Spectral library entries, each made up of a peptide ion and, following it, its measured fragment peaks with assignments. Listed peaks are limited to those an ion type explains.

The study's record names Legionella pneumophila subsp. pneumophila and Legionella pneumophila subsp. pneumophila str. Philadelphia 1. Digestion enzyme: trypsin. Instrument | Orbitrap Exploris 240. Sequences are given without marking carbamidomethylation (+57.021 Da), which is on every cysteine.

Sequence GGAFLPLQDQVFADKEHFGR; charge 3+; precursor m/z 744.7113
120.081 (59%) immonium F
175.119 (5%) y1
183.148 (20%) int. LP-CO
186.087 (21%) b3
191.118 (3%) int. AF-CO
211.144 (12%) int. LP
219.112 (3%) int. AF
228.134 (4%) int. QV
232.141 (6%) y2
233.165 (5%) int. FL-CO
244.094 (4%) int. QD
261.159 (4%) int. FL
305.160 (31%) a4
333.155 (28%) b4
339.201 (12%) int. PLQ
372.152 (4%) int. QDQ
379.208 (5%) y3
418.245 (24%) a5
446.239 (9%) b5
454.233 (13%) int. PLQD
485.238 (3%) int. LQDQ
516.264 (13%) y4
553.772 (3%) y9++
582.289 (9%) int. PLQDQ
645.307 (7%) y5
667.335 (3%) y11++
724.852 (5%) y12++
773.404 (19%) y6
780.363 (13%) y13-NH3++
788.879 (22%) y13++
845.421 (12%) y14++
884.948 (6%) y15-H2O++
885.435 (11%) y15-NH3++
888.438 (12%) y7
893.947 (100%) y15++
950.488 (13%) y16++
959.469 (17%) y8
1106.537 (34%) y9
1205.609 (14%) y10
1316.643 (3%) y11-NH3
1448.699 (14%) y12
1576.742 (4%) y13
Certainty: 0.99

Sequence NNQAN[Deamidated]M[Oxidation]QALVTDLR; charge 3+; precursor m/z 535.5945
158.092 (4%) y1-NH3
175.119 (15%) y1
185.128 (3%) int. AL
185.164 (6%) int. LV-CO
201.123 (3%) int. VT
212.066 (9%) b2-NH3
213.160 (3%) int. LV
229.093 (9%) b2
271.177 (4%) y2-NH3
288.203 (100%) y2
316.149 (2%) int. VTD
340.123 (4%) b3-NH3
357.151 (8%) b3
391.131 (4%) int. N[Deamidated]M[Oxidation]Q
403.230 (9%) y3
504.277 (44%) y4
543.215 (8%) b5
603.345 (68%) y5
673.228 (5%) b6-NH3
690.253 (12%) b6
716.429 (76%) y6
787.463 (25%) y7
801.289 (6%) b7-NH3
818.305 (10%) b7
872.322 (6%) b8-NH3
889.349 (6%) b8
898.503 (4%) y8-NH3
915.528 (6%) y8
Certainty: 0.98

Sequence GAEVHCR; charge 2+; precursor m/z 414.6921
129.066 (52%) b2
158.092 (50%) y1-NH3
175.119 (90%) y1
240.097 (12%) b3-H2O
258.108 (34%) b3
286.143 (22%) y4++
335.148 (35%) y2
341.658 (31%) y5-H2O++
350.663 (12%) y5++
386.181 (13%) y6++
472.207 (100%) y3
571.277 (51%) y4
700.316 (34%) y5
Certainty: 0.99